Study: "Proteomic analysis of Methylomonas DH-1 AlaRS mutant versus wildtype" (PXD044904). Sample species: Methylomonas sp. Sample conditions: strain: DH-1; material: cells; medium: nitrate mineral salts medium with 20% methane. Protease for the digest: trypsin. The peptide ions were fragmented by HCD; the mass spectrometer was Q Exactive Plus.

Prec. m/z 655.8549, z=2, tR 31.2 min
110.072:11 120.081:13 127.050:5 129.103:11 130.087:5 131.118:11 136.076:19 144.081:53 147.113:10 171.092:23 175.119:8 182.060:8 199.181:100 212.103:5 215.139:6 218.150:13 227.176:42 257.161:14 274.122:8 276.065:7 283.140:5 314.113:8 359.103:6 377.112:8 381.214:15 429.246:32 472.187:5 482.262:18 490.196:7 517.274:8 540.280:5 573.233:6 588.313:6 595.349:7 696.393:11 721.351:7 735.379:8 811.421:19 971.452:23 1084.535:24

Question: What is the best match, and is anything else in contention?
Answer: LILC(+57.02)DTLTYAK
Est. probability: 99%
Other possibilities: none in contention

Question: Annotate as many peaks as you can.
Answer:
y(1)-H2O 129.10
y(1)-NH3 130.09
Imm-Y 136.08
y(1) 147.11
a(2) 199.18
internal-TL 215.14
y(2) 218.15
b(2) 227.18
internal-LC(+57.02) 274.12
internal-C(+57.02)D 276.07
internal-C(+57.02)DT-H2O 359.10
internal-C(+57.02)DT 377.11
y(3) 381.21
y(4) 482.26
internal-LC(+57.02)DT 490.20
y(5) 595.35
y(6) 696.39
y(7) 811.42
y(8) 971.45
y(9) 1084.54